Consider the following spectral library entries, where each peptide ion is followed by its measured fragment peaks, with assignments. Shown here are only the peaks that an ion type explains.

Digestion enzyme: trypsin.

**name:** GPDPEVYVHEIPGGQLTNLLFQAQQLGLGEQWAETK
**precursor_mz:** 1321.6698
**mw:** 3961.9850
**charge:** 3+
- 120.081; 15 "imm F"
- 147.111; 19 "y1"
- 248.161; 45 "y2"
- 270.110; 14 "b3"
- 276.135; 15 "internal-FQ"
- 326.171; 11 "internal-PEV"
- 359.194; 23 "y3-H2O"
- 377.204; 25 "y3"
- 442.268; 10 "internal-LTNL"
- 448.242; 53 "y4"
- 453.248; 17 "internal-PGGQL"
- 496.208; 11 "b5"
- 554.296; 12 "internal-PGGQLT"
- 595.274; 20 "b6"
- 634.320; 50 "y5"
- 745.359; 13 "y6-NH3"
- 758.334; 12 "b7"
- 762.383; 34 "y6"
- 857.408; 15 "b8"
- 891.427; 17 "y7"
- 948.444; 82 "y8"
- 1061.529; 22 "y9"
- 1118.550; 100 "y10"
- 1123.510; 26 "b10"
- 1231.634; 41 "y11"
- 1236.592; 74 "b11"
- 1342.671; 11 "y12-NH3"
- 1359.690; 16 "y12"
- 1469.748; 12 "y13-H2O"
- 1575.752; 19 "b15"
- 1688.834; 15 "b16"
- 1771.872; 14 "b17-H2O"
- 1789.895; 21 "b17"
- 1885.916; 21 "b18-H2O"
- 1903.923; 38 "b18"
- 1998.990; 19 "b19-H2O"
- 2017.008; 65 "b19"
- 2112.080; 11 "b20-H2O"
- 2130.080; 23 "b20"
- 2277.158; 11 "b21"
- 2727.416; 12 "y25"
Confidence: confident

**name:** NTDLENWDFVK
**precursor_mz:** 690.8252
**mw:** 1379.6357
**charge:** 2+
- 120.080; 20 "imm F"
- 147.112; 46 "y1"
- 159.092; 7 "imm W"
- 188.103; 74 "a2"
- 199.071; 22 "b2-NH3"
- 201.124; 12 "internal-DL-CO"
- 216.097; 100 "b2"
- 229.118; 7 "internal-DL"
- 246.181; 20 "y2"
- 263.102; 6 "internal-DF"
- 273.134; 4 "internal-NW-CO"
- 301.129; 13 "internal-NW"
- 313.111; 25 "b3-H2O"
- 331.128; 41 "b3"
- 393.250; 36 "y3"
- 427.181; 4 "b4-NH3"
- 444.207; 5 "b4"
- 449.182; 10 "internal-WDF"
- 472.206; 6 "internal-DLEN"
- 508.275; 40 "y4"
- 545.199; 10 "internal-ENWD"
- 555.236; 7 "b5-H2O"
- 563.221; 12 "internal-NWDF"
- 694.356; 37 "y5"
- 808.398; 73 "y6"
- 919.424; 25 "y7-H2O"
- 937.442; 95 "y7"
- 1050.527; 62 "y8"
- 1147.529; 9 "y9-H2O"
- 1165.552; 93 "y9"
Confidence: confident

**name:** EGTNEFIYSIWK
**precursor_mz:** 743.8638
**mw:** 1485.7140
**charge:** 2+
- 120.081; 17 "imm F"
- 136.076; 11 "imm Y"
- 147.112; 33 "y1"
- 159.090; 30 "imm W"
- 316.162; 13 "y2-NH3"
- 333.192; 79 "y2"
- 384.149; 20 "b4-H2O"
- 391.158; 10 "internal-NEF"
- 513.193; 51 "b5-H2O"
- 533.308; 45 "y4"
- 660.258; 13 "b6-H2O"
- 696.370; 100 "y5"
- 809.457; 78 "y6"
- 956.525; 85 "y7"
- 1085.566; 33 "y8"
Confidence: confident